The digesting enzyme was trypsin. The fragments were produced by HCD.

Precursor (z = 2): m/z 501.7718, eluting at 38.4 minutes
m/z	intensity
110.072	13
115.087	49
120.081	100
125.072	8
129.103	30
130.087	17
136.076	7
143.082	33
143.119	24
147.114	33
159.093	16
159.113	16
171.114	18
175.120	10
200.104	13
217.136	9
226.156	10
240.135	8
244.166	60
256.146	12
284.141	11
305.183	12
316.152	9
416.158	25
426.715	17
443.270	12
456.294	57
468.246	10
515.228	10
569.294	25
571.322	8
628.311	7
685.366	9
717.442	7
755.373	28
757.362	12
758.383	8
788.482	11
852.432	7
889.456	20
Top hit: LGFNDPIAR
P(correct): 99%
PTMs: none
Chemical formula: C45H71N13O13
Theoretical neutral mass: 1001.5294 Da
Precursor mass error: -0.4 ppm
Share of listed intensity explained: 31%
Bond coverage: 6 of 8
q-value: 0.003
Precursor neutral mass: 1001.529 Da
Order taken from the database: P6-A8
Interpreted peaks:
immonium F	120.08
a2	143.12
b2	171.11
y1	175.12
y4	456.29
y5	571.32
y6	685.37
y8	889.46
Likely also present: FPWTYSAK (2+), giving y1 147.11, y3 305.18, y4 468.25, y5 569.29, y6 755.37, y7 852.43